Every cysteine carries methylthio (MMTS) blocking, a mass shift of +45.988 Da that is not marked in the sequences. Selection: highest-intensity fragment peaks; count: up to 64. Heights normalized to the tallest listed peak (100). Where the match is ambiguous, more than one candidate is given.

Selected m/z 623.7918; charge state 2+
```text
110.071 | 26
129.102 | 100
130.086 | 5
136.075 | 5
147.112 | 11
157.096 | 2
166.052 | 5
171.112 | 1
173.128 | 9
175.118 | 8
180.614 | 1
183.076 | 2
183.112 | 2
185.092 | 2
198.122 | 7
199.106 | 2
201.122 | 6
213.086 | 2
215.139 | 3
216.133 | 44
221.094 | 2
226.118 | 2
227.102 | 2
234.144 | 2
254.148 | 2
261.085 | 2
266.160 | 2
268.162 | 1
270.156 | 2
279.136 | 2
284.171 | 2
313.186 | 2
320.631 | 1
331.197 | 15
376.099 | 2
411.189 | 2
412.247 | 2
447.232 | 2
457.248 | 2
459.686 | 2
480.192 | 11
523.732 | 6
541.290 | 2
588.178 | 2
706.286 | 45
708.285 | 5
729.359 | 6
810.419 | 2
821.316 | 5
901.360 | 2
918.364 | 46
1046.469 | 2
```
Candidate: ISKPDPECPSK [secure]
Modifications: only the fixed ones
Calculated monoisotopic mass: 1245.5733 Da
Cleavages seen: 8 of 10
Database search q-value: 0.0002
Protein: Protein ECM21 (ECM21, P38167)
Location: 849-859
Organism: Saccharomyces cerevisiae
Precursor neutral mass: 1245.569 Da
Identified fragments:
y(1)-H2O+	129.102
y(8)+	918.364
y(6)+	706.286
y(2)-H2O+	216.133
y(3)+	331.197
y(1)+	147.112
y(4)+	480.192
a(2)+	173.128
b(2)+	201.122
y(9)++	523.732
y(7)+	821.316
y(1)-NH3+	130.086
internal PDPEC	588.178
internal PD	213.086
b(2)-H2O+	183.112
internal PEC	376.099
y(2)+	234.144
y(8)++	459.686
b(5)+	541.290
internal PS-CO	157.096
y(3)-H2O+	313.186
internal PE	227.102
internal PS	185.092
internal PE-CO	199.106

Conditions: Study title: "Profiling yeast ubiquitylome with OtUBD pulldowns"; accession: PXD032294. Sample from Saccharomyces cerevisiae. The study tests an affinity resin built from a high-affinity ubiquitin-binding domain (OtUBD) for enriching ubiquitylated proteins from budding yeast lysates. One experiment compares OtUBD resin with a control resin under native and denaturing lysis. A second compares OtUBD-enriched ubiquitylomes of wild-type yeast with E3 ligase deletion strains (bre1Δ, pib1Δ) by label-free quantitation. Recorded for this sample: material: whole cell lysate, affinity pulldown eluate; medium: YPD; time: mid-exponential phase. Digestion protease: trypsin. Mass spectrometer: Q Exactive.